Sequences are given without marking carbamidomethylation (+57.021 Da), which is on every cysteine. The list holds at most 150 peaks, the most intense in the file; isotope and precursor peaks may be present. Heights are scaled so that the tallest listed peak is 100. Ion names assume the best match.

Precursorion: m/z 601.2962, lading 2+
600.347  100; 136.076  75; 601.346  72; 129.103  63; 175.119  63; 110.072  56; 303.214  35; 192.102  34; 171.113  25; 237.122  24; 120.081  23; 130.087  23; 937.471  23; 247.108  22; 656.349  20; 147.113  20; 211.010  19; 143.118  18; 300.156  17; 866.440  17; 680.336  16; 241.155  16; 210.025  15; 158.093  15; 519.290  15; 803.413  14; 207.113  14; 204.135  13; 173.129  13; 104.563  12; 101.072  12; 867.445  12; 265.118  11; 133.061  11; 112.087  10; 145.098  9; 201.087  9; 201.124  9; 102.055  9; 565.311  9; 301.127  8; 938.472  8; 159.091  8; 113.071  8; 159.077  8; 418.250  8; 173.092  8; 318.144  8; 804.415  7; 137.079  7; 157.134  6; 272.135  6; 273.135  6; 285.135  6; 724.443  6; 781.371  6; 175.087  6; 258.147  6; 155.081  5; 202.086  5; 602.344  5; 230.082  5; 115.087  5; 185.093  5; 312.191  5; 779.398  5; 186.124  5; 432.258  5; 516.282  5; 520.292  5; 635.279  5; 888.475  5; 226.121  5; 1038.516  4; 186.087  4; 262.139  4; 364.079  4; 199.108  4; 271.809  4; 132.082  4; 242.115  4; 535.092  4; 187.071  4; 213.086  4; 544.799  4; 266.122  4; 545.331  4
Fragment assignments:
175.119  y1
303.214  y2
565.311  y4
680.336  y5
779.398  y6
866.440  y7
937.471  y8
1038.516  y9
265.118  b2
158.093  y1-NH3
247.108  b2-H2O
318.144  b3-H2O
237.122  a2
258.147  int(ASV)
112.087  R-NH3 immonium
120.081  F immonium
136.076  Y immonium
137.079  Y immonium iso1
266.122  b2 iso1
867.445  y7 iso1
938.472  y8 iso1
ID: YTASVDFDKR
Conf.: confident
Modified residues: none
Theoretical neutral mass: 1200.5775 Da
Precursor error: +0.3 ppm
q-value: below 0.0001
Measured neutral mass: 1200.578 Da
Order not shown by the fragments: F7-D8
Likely co-fragmented peptide: VAEVFHSVASR (2+, m/z 601.32): b2 171.113, b3 300.156, y4 432.258, y5 519.290, y6 656.349, y7 803.413

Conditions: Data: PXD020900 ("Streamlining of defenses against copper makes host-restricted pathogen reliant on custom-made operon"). Biological source: Bordetella bronchiseptica. Conditions of this sample: material: cells; medium: Stainer-Scholte medium. The protease used was trypsin. Data acquired on Q Exactive.